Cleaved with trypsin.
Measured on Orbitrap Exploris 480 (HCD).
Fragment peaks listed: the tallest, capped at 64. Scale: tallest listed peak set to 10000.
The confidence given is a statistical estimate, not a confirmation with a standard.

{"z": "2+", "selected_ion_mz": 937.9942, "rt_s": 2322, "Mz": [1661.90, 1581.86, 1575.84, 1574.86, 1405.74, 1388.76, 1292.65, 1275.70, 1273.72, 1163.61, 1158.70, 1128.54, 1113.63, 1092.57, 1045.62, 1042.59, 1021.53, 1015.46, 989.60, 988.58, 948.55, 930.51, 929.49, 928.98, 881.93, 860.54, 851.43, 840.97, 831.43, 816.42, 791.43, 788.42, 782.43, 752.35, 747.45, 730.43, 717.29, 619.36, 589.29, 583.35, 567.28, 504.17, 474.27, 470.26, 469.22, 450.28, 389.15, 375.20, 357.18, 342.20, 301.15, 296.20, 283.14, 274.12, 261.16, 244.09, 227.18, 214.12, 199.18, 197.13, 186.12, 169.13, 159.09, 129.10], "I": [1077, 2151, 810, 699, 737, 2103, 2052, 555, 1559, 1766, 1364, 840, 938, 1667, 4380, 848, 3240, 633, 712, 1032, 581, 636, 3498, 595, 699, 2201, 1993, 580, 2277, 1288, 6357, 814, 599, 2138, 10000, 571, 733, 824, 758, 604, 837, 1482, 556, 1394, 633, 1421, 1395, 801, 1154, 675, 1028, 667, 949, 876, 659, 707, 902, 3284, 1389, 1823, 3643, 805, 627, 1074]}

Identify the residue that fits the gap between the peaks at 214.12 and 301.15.
The distance between the peaks is 87.03, which fits the residue mass of serine (S), 87.03.

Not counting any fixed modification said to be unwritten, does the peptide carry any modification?
No reportable modification.

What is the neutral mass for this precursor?
Taking the proton mass 1.00728 off the m/z and then multiplying by 2 gives 1873.974 Da.

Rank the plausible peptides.
NVSWDDLGQIPTVFRK (99%)

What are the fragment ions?
y1-H2O: 129.10
immonium W: 159.09
a2: 186.12
b2: 214.12
int(SW): 274.12
b3-H2O: 283.14
b3: 301.15
int(SWD): 389.15
y3: 450.28
b4-H2O: 469.22
int(SWDD): 504.17
b6: 717.29
y6-NH3: 730.43
y6: 747.45
y14 2+: 831.43
y7: 860.54
precursor-H2O 2+: 928.98
precursor-NH3 2+: 929.49
y8: 988.58
b9: 1015.46
y9: 1045.62
b10: 1128.54
y10: 1158.70
y11: 1273.72
y12: 1388.76

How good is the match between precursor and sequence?
Taking 937.9916 as the calculated m/z, the error equals +2.8 ppm.

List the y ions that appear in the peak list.
y3, y6, y7, y8, y9, y10, y11, y12 and y14.

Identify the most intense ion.
m/z 747.45 is assigned as y6, that is, the last 6 residues (PTVFRK), charge 1+.